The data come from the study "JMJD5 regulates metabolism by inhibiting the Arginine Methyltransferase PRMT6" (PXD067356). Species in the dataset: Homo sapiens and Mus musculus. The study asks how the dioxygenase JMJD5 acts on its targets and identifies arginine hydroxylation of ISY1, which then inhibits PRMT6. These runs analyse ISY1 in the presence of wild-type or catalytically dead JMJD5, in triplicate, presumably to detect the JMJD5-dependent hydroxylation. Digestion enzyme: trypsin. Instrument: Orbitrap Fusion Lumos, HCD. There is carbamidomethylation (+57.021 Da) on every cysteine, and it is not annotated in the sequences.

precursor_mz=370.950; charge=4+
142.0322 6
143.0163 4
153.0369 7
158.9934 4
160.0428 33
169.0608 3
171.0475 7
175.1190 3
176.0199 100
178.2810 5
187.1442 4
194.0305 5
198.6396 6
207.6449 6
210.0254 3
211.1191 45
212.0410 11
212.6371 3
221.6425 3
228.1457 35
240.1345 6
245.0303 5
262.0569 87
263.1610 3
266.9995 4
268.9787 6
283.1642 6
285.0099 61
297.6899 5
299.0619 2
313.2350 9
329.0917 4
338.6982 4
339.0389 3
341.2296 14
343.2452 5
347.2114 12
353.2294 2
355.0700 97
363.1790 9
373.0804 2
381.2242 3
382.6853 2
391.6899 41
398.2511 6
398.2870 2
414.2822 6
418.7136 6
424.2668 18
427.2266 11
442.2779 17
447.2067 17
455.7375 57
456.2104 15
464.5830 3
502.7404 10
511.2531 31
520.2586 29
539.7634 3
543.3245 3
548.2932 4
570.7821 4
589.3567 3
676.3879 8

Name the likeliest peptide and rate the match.
ARLTEGCSFRRK
Reliability: very strong

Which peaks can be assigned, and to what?
b2-NH3 at 211.1191, b4-H2O++ at 212.6371, b4++ at 221.6425, b2 at 228.1457, a3 at 313.2350, y5-NH3++ at 338.6982, b3 at 341.2296, y5++ at 347.2114, a4 at 414.2822, y6-NH3++ at 418.7136, b4-H2O at 424.2668, y6++ at 427.2266, b4 at 442.2779, y7++ at 455.7375, y8-H2O++ at 511.2531, y8++ at 520.2586, y9++ at 570.7821, y4-NH3 at 589.3567, y5-NH3 at 676.3879

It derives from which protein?
Small ribosomal subunit protein eS27 (RPS27, P42677, Homo sapiens), residues 71 to 82; the same sequence is also encoded elsewhere (other genes: 1).

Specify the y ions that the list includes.
y5, y6, y7, y8 and y9.